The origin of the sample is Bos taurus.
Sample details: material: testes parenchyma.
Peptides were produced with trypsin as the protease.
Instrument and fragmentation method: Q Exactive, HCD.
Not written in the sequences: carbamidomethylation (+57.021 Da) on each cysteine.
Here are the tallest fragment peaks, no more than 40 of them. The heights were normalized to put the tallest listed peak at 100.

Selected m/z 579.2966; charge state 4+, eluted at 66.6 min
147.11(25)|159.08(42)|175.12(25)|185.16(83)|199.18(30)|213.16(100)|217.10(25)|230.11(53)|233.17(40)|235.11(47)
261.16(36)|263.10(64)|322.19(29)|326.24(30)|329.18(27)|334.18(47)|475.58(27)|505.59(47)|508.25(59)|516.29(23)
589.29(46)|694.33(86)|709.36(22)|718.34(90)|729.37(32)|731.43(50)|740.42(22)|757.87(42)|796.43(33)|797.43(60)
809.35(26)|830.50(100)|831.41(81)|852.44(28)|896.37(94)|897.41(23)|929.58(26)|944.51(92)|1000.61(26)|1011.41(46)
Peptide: SAKVDIDAPDVDVHGPDWHLK
Est. probability: 90%
Not ruled out: none
PTMs: none
Elemental formula: C103H156N28O33
Share of listed intensity explained: 13%
From protein: AHNAK nucleoprotein (AHNAK, A0A3Q1NE82)
Residues: 858-878
Species: Bos taurus
Measured neutral mass: 2313.157 Da
Order not fixed by the main ion series: S1-A2, K3-D7, D10-H14, G15-L20
Annotated peaks:
147.11(25) [y1]|159.08(42) [b2]|175.12(25) [unknown]|185.16(83) [unknown]|199.18(30) [unknown]|213.16(100) [unknown]|217.10(25) [unknown]|230.11(53) [unknown]|233.17(40) [unknown]|235.11(47) [unknown]
261.16(36) [unknown]|263.10(64) [unknown]|322.19(29) [unknown]|326.24(30) [unknown]|329.18(27) [unknown]|334.18(47) [unknown]|475.58(27) [unknown]|505.59(47) [y13+++]|508.25(59) [unknown]|516.29(23) [unknown]
589.29(46) [unknown]|694.33(86) [unknown]|709.36(22) [y12++]|718.34(90) [unknown]|729.37(32) [b7]|731.43(50) [unknown]|740.42(22) [unknown]|757.87(42) [y13++]|796.43(33) [unknown]|797.43(60) [unknown]
809.35(26) [unknown]|830.50(100) [unknown]|831.41(81) [unknown]|852.44(28) [y7]|896.37(94) [unknown]|897.41(23) [unknown]|929.58(26) [unknown]|944.51(92) [unknown]|1000.61(26) [unknown]|1011.41(46) [unknown]